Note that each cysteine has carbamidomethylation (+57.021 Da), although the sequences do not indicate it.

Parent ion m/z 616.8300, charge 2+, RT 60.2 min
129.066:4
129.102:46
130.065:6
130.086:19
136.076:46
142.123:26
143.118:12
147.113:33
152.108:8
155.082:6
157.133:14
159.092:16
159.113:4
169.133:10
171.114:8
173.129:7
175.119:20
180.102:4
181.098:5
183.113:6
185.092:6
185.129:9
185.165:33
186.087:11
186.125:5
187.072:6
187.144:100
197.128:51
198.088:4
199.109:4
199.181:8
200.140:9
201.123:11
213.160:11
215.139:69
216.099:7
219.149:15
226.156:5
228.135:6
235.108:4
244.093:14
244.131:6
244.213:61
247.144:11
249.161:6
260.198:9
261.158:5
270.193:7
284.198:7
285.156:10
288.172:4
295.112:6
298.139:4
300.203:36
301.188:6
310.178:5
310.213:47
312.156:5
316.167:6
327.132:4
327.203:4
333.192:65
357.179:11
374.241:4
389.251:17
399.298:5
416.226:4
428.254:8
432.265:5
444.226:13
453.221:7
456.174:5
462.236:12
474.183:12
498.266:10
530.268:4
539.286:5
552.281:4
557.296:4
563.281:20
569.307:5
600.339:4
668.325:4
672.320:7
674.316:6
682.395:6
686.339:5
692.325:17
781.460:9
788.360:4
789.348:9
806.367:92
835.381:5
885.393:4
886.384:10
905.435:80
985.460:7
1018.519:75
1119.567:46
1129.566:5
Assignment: ITLVNETEWK, 99%
Mods: none
Monoisotopic mass: 1231.6449 Da
Error: +0.5 ppm
Matched intensity: 59%
Cleavages seen: 9 of 9
Organism: Entamoeba histolytica
Observed mass: 1231.645 Da
Stretches of unproven order: none
Explained peaks: y1-H2O+ = 129.102 | y1-NH3+ = 130.086 | y1+ = 147.113 | immonium W = 159.092 | internal-LV-CO = 185.165 | a2+ = 187.144 | b2-H2O+ = 197.128 | internal-LV = 213.160 | b2+ = 215.139 | internal-NE-CO = 216.099 | internal-NE = 244.093 | b3-H2O+ = 310.213 | y2-NH3+ = 316.167 | internal-LVN = 327.203 | y2+ = 333.192 | y3-H2O+ = 444.226 | y7++ = 453.221 | y3+ = 462.236 | internal-NETE = 474.183 | y4+ = 563.281 | y5-H2O+ = 674.316 | y5+ = 692.325 | y6-H2O+ = 788.360 | y6-NH3+ = 789.348 | y6+ = 806.367 | y7+ = 905.435 | y8+ = 1018.519 | y9+ = 1119.567

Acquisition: Organism of origin: Entamoeba histolytica HM-1:IMSS. Sample details: strain: HM-1:IMSS; material: trophozoites; genotype: HA-EhRacM overexpression; treatment: DSP crosslinking; medium: BIS medium; extract: anti-HA co-immunoprecipitation eluate. Proteolytic enzyme: trypsin. Instrument = Orbitrap Fusion Lumos.